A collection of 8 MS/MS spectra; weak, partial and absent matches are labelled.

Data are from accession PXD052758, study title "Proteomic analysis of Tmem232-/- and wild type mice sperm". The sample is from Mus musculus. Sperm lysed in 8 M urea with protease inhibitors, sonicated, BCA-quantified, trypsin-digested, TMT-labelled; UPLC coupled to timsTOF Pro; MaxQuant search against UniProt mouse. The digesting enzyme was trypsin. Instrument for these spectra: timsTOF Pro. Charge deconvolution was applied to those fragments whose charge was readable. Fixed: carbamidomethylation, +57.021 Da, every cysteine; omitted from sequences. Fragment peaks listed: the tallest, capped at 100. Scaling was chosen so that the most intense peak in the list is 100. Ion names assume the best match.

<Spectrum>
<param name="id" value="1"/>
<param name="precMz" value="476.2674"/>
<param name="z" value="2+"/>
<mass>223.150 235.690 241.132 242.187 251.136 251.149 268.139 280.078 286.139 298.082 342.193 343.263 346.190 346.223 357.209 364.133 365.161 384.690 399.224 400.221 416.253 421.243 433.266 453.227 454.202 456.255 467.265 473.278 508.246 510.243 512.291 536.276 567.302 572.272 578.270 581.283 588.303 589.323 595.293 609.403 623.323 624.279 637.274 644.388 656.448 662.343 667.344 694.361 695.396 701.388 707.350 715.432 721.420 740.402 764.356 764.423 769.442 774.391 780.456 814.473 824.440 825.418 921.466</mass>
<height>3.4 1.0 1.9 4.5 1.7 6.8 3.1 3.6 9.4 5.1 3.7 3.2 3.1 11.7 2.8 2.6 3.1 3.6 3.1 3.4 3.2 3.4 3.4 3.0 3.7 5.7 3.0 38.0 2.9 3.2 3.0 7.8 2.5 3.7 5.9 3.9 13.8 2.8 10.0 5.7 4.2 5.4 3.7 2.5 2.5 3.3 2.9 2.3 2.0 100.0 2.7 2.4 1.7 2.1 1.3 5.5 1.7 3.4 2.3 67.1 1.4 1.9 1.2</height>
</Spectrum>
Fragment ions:
- a2, 223.150
- b2, 251.149
- y5-NH3^2, 286.139
- y6-H2O^2, 342.193
- b3-H2O, 346.223
- y7-NH3^2, 399.224
- y3, 416.253
- y4-NH3, 456.255
- prec-H2O^2, 467.265
- y4, 473.278
- b5, 536.276
- y5, 588.303
- y6, 701.388
- y7, 814.473
Likeliest peptide: HLLDGIQR (90%)
Mods: none
Backbone bonds with an ion: 5 of 7
Measured neutral mass: 950.520 Da

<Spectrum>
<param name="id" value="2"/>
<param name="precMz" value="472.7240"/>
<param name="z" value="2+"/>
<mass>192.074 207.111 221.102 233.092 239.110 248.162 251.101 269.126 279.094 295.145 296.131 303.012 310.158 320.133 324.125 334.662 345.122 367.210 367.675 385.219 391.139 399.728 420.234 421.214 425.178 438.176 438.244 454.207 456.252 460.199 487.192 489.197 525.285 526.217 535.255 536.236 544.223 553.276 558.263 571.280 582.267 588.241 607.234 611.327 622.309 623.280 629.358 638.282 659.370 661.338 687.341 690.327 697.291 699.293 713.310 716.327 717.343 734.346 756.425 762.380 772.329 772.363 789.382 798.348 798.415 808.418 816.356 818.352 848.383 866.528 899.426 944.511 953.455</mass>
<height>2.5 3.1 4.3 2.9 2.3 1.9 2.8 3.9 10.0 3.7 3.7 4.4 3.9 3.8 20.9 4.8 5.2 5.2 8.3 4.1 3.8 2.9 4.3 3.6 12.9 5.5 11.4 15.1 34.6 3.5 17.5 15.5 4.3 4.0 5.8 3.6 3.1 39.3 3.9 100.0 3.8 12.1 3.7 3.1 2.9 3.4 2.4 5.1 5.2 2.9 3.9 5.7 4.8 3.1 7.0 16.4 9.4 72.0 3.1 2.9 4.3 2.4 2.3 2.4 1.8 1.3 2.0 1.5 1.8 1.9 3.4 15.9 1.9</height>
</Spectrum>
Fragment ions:
- y2, 248.162
- y3-H2O, 367.210
- y6^2, 367.675
- y3, 385.219
- internal-DAHT, 425.178
- y4-H2O, 438.244
- y4, 456.252
- internal-YDAH, 487.192
- b4, 489.197
- y5-H2O, 553.276
- y5, 571.280
- b6, 697.291
- y6-H2O, 716.327
- y6, 734.346
- b7, 798.348
Likeliest peptide: [Gln->pyro-Glu]-QVYDAHTK (95%)
Mods: cyclisation to pyroglutamate on the N-terminus
Backbone bonds with an ion: 6 of 7
Measured neutral mass: 943.433 Da

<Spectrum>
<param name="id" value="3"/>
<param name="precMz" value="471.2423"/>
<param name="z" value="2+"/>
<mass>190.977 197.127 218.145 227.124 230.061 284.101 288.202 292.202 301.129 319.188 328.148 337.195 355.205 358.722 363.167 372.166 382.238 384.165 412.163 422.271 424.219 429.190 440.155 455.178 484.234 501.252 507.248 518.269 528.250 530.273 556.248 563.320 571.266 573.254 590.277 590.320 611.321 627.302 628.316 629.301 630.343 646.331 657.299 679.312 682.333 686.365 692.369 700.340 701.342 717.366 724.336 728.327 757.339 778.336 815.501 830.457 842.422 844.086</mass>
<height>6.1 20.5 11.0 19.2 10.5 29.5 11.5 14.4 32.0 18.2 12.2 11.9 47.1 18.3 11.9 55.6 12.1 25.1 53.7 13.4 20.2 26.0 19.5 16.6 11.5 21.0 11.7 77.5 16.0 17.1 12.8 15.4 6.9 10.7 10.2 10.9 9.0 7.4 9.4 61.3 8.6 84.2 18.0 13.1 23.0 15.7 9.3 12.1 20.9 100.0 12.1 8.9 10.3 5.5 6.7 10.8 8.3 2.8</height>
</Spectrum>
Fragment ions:
- a2, 197.127
- y3-H2O, 337.195
- y3, 355.205
- internal-AQY, 363.167
- internal-YHA, 372.166
- b4, 424.219
- internal-QYH, 429.190
- y4-NH3, 501.252
- y4, 518.269
- y5-NH3, 629.301
- y5, 646.331
- y6-NH3, 700.340
- y6, 717.366
- b6, 724.336
- y7, 830.457
Likeliest peptide: [Gln->pyro-Glu]-QLAQYHAK (98%)
Mods: cyclisation to pyroglutamate on the N-terminus
Backbone bonds with an ion: 6 of 7
Measured neutral mass: 940.470 Da

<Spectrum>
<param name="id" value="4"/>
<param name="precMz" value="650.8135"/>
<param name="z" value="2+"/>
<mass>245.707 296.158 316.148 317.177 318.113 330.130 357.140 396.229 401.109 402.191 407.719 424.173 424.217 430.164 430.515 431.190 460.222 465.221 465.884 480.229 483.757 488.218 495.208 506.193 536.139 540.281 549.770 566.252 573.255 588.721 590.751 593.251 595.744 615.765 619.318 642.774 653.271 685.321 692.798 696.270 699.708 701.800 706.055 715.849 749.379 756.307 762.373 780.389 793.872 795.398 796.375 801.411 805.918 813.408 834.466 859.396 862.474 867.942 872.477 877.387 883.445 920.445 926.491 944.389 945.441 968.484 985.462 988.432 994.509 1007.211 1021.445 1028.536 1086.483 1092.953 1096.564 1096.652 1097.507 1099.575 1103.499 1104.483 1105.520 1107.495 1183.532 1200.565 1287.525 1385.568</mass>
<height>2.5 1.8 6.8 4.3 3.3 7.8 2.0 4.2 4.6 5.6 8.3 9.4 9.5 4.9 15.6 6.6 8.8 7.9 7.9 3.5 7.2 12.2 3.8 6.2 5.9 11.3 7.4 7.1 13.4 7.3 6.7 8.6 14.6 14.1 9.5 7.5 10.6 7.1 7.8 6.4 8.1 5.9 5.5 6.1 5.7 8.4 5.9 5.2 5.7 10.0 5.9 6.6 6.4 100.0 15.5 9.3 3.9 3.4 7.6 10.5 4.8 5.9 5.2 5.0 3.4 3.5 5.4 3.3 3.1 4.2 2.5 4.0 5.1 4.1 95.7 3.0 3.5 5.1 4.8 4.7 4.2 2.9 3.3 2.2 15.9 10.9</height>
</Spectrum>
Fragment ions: none
Likeliest peptide: unidentified
Measured neutral mass: 1299.612 Da

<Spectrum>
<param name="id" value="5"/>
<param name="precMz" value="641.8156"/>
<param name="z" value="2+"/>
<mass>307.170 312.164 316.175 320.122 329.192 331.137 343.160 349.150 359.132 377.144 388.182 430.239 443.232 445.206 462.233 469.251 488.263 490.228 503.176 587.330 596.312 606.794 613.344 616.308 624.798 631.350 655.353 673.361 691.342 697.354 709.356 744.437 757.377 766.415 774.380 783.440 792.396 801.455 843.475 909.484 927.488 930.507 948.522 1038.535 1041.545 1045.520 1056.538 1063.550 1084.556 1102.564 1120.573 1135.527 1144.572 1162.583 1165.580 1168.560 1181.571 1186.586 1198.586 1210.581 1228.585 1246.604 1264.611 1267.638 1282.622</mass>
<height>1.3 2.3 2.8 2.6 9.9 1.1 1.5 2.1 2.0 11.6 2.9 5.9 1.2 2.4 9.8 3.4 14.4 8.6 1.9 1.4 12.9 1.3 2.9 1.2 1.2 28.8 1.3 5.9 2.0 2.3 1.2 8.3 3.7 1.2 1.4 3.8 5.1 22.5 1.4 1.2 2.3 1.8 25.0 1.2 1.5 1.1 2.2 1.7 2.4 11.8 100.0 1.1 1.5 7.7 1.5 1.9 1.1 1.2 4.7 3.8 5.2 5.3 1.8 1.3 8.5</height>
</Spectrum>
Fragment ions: none
Likeliest peptide: no peptide assigned
Measured neutral mass: 1281.617 Da

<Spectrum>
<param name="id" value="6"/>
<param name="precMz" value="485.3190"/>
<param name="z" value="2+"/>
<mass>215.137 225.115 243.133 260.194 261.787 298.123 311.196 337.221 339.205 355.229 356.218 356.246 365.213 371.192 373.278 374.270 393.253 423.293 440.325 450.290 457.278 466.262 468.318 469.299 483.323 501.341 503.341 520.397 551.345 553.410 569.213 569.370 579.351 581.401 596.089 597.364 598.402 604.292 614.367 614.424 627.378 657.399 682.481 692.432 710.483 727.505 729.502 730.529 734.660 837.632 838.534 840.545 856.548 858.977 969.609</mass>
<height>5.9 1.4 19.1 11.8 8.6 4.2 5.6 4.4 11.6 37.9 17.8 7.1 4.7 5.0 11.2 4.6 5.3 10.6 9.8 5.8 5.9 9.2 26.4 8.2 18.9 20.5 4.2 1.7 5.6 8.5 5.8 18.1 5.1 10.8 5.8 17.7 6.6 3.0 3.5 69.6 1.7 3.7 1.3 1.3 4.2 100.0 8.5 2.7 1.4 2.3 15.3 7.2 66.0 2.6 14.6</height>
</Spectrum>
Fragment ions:
- a2, 215.137
- b2, 243.133
- y2, 260.194
- b3, 356.218
- y3, 373.278
- internal-ILQI, 468.318
- b4, 469.299
- y4, 501.341
- b5-H2O, 579.351
- b5, 597.364
- y5, 614.424
- b6-H2O, 692.432
- y6-NH3, 710.483
- y6, 727.505
- y7-H2O, 838.534
- y7, 856.548
Likeliest peptide: LEILQIIK (50%); else LEILQLLK (45%)
These differ only by I and L, which have the same mass.
Measured neutral mass: 968.623 Da

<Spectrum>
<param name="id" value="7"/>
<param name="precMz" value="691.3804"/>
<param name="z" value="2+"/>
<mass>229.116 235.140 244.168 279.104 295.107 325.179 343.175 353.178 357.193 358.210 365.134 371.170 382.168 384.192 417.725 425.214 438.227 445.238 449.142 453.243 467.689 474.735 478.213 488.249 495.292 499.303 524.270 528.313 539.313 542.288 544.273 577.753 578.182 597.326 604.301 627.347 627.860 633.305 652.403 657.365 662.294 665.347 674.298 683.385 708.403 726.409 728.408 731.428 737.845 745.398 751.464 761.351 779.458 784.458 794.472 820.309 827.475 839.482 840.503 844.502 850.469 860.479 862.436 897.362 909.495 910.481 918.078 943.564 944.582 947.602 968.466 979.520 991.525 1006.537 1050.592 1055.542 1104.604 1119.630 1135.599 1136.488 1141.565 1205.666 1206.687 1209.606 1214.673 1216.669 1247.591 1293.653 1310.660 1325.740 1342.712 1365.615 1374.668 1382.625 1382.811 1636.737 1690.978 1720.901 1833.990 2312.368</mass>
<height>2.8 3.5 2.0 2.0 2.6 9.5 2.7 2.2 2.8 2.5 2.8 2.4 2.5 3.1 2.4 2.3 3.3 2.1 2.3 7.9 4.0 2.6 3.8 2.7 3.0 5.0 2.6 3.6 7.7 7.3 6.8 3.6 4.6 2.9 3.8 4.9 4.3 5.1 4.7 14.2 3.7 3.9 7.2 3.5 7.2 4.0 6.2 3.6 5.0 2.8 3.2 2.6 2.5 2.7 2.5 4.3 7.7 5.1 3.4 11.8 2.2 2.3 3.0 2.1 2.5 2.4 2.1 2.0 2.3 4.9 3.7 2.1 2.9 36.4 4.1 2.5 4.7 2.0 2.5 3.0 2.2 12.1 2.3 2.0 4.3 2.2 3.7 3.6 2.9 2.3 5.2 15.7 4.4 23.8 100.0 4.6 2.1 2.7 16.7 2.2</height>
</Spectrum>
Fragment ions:
- a2, 235.140
- b3-H2O, 358.210
- b5, 633.305
- y7, 909.495
- y8, 1006.537
- y9, 1119.630
Likeliest peptide: VYIPCIYVLNK (55%)
Measured neutral mass: 1380.746 Da

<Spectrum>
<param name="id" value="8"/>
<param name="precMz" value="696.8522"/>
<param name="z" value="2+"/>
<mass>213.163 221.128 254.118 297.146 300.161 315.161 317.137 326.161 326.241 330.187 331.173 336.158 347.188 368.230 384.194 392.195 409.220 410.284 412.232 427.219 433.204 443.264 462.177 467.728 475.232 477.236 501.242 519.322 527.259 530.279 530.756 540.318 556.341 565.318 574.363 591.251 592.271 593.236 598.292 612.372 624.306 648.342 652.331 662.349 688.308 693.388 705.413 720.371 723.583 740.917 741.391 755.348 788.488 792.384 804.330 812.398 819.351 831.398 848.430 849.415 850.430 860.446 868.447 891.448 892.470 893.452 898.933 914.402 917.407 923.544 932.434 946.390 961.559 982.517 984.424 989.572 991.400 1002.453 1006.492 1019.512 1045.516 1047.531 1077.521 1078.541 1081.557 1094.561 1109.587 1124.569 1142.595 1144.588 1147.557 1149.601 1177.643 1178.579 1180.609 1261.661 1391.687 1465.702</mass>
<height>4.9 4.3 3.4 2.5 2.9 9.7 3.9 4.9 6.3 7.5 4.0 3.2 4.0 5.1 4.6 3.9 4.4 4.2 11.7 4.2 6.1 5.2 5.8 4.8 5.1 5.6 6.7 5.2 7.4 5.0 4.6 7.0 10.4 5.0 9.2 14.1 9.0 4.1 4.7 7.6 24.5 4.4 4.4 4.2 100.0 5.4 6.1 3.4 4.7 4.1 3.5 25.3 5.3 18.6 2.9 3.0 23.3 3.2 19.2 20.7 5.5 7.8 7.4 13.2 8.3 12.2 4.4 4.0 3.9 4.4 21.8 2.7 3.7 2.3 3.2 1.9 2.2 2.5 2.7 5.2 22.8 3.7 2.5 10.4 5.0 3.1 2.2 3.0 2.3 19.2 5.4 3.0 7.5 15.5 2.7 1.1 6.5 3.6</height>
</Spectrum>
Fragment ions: none
Likeliest peptide: no confident match
Measured neutral mass: 1391.690 Da